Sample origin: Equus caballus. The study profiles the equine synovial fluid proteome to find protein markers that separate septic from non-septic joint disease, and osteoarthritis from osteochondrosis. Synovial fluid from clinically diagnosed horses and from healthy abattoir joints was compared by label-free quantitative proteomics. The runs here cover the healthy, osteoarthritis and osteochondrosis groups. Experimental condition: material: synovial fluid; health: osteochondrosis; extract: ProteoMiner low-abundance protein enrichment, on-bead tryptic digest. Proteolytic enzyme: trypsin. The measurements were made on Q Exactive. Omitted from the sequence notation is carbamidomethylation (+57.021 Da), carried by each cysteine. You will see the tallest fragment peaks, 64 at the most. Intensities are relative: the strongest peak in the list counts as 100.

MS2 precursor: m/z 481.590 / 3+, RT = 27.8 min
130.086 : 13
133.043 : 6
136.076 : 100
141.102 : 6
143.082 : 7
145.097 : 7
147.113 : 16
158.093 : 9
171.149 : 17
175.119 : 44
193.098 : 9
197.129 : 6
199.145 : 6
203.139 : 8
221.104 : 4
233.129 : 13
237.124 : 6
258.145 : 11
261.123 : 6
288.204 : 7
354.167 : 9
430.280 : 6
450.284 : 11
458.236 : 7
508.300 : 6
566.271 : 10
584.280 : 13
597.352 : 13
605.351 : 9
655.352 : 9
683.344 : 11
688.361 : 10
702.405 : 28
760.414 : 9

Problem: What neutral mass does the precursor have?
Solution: 1441.748 Da, from (m/z − 1.00728) × 3.

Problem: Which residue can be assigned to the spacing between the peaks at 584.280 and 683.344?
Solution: Observed difference: 99.064. Matching residue: valine (V). Residue mass: 99.068.

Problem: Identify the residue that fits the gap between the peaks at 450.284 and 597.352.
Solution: The gap amounts to 147.068; the matching residue is phenylalanine (F) at residue mass 147.068.

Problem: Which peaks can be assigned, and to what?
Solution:
136.08 Imm-Y
158.09 y1-NH3
175.12 y1
450.28 y3
566.27 b5-H2O
584.28 b5
597.35 y4
655.35 a6
683.34 b6
760.41 y5

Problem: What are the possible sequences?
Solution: NRPESVYFFKR [99%]

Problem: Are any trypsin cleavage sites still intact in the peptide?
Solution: 1 altogether: after K10.